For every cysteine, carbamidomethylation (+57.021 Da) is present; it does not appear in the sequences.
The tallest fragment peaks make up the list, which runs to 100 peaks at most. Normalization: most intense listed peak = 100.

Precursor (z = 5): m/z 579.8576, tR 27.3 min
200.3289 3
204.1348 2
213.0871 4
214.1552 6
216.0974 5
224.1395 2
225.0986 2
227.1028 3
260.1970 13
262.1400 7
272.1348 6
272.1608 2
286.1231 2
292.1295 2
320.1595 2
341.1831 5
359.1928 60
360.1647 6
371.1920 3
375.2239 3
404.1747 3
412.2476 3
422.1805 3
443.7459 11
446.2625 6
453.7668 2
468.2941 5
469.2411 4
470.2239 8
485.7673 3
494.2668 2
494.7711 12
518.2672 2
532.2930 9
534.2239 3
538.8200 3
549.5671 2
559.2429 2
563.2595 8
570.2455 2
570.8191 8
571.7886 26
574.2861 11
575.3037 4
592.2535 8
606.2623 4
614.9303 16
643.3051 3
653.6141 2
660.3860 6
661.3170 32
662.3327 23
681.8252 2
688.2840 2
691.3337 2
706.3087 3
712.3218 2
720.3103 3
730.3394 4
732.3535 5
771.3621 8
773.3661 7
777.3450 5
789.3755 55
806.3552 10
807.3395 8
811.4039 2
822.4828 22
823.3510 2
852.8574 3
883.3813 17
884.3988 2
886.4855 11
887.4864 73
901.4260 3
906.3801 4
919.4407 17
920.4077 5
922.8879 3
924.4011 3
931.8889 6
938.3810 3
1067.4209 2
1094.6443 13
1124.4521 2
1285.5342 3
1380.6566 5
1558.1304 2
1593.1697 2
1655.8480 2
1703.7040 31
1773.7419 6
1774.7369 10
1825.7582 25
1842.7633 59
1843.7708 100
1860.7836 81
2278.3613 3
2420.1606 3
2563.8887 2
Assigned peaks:
262.1400  y2
359.1928  y3
574.2861  y5
661.3170  y6
732.3535  y7
789.3755  y8
920.4077  y9
720.3103  b13++
341.1831  y3-H2O
469.2411  y4-H2O
470.2239  y4-NH3
643.3051  y6-H2O
771.3621  y8-H2O
606.2623  b6-NH3
360.1647  b7-H2O++
806.3552  b8-H2O
807.3395  b8-NH3
404.1747  b8-NH3++
938.3810  b9-NH3
1067.4209  b10-NH3
1285.5342  b12-NH3
823.3510  b15-H2O++
1703.7040  b16-NH3
1773.7419  b17-H2O
1774.7369  b17-NH3
1860.7836  b18-H2O
216.0974  int(GAS)
286.1231  int(PMG)
Proposed peptide: QGTAQHNSMEAFHSHGASPMGASSQPDK [90%]
Mods: none
Molecular formula: C118H179N39O43S2
Calculated monoisotopic mass: 2894.2460 Da
Explained intensity: 37%
Cleavages seen: 8 of 27
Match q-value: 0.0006
Protein match: Protein translocase subunit SecA (secA, A0AAE6M922)
Measured neutral mass: 2894.252 Da
Looks chimeric with: QLEQSEADLK [z=2] - y2 260.1970, b3 371.1920, y3 375.2239, y4 446.2625, y5 575.3037, y6 662.3327, y8 919.4407

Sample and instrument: Sample conditions: organism: Treponema phagedenis; material: cell pellet. Cleavage enzyme: trypsin. Run on Q Exactive.